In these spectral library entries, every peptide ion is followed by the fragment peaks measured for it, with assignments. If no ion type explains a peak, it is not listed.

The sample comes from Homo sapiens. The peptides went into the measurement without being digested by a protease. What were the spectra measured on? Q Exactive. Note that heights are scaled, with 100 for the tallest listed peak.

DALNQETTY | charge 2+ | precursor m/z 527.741
(136.0756,62) [immonium Y]
(159.0762,35) [a2]
(175.1077,4) [internal TT-CO]
(182.0811,100) [y1]
(185.0914,5) [internal TT-H2O]
(187.0712,34) [b2]
(203.1024,8) [internal TT]
(228.1341,8) [internal LN]
(243.1085,22) [internal NQ]
(258.1085,8) [internal QE]
(265.1183,11) [y2-H2O]
(272.1612,4) [a3]
(283.1283,45) [y2]
(300.1553,13) [b3]
(341.1449,6) [internal QET-H2O]
(356.1917,7) [internal LNQ]
(359.1557,3) [internal QET]
(372.1508,16) [internal NQE]
(397.1724,3) [b4-NH3]
(414.1984,10) [b4]
(473.1997,4) [internal NQET]
(485.2379,7) [internal LNQE]
(525.2316,6) [b5-NH3]
(542.2550,12) [b5]
(623.2658,3) [y5-H2O]
(654.2745,9) [b6-NH3]
(671.2993,7) [b6]
(737.3128,7) [y6-H2O]
(754.3361,3) [b7-H2O]
(755.3258,5) [y6]
(855.3812,3) [b8-H2O]
Estimated confidence: near certain, 99%

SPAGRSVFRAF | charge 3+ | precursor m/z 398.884
(157.0970,6) [a2]
(185.0918,2) [b2]
(540.2921,2) [y4]
(726.3912,3) [y6]
(939.5146,19) [y8]
(1010.5510,100) [y9]
(1107.6038,72) [y10]
Estimated confidence: near certain, 99%

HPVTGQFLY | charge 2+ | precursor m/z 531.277
(136.0756,17) [immonium Y]
(182.0811,25) [y1]
(186.0875,1) [internal GQ]
(233.1659,4) [internal FL-CO]
(235.1190,11) [b2]
(261.1595,2) [internal FL]
(287.1354,1) [internal TGQ]
(295.1655,8) [y2]
(310.6609,2) [b6²⁺]
(316.1762,6) [b3-H2O]
(334.1879,3) [b3]
(386.2031,1) [internal VTGQ]
(435.2348,2) [b4]
(483.2585,3) [internal PVTGQ]
(492.2563,3) [b5]
(592.3204,3) [a6]
(602.3057,17) [b6-H2O]
(620.3140,76) [b6]
(630.3246,5) [internal PVTGQF]
(739.3881,22) [a7]
(749.3715,31) [b7-H2O]
(767.3835,100) [b7]
(852.4697,9) [a8]
(862.4570,11) [b8-H2O]
(880.4643,11) [b8]
Estimated confidence: near certain, 99%